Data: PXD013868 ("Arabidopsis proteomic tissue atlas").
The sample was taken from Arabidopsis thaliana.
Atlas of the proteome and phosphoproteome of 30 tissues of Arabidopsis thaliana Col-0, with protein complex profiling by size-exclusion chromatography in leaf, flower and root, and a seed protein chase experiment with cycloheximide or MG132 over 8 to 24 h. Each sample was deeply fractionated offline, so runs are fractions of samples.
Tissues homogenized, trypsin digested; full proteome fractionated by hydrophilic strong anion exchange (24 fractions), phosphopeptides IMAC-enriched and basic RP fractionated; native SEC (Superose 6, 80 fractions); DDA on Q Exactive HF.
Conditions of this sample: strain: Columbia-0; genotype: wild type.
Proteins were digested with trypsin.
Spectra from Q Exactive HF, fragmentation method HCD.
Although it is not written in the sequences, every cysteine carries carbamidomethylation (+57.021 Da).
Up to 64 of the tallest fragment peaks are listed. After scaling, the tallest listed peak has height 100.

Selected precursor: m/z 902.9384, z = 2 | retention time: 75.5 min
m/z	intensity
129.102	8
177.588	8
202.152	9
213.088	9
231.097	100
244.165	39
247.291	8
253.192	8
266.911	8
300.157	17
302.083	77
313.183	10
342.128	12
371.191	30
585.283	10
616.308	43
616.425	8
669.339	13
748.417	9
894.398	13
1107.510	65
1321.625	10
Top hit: LDAALDVGGVYDPQSER
Certainty: highly likely
Alternative assignments: none
Modified residues: none
Chemical formula: C77H121N21O29
Mass error: -0.9 ppm
Bond coverage: 5 of 16
Residues the ladder does not order: L1-A3, L5-V7, G8-V10, Y11-D12, P13-R17
Matched peaks: 300.157: b3, 371.191: b4, 616.308: y5, 894.398: y7, 1107.510: y10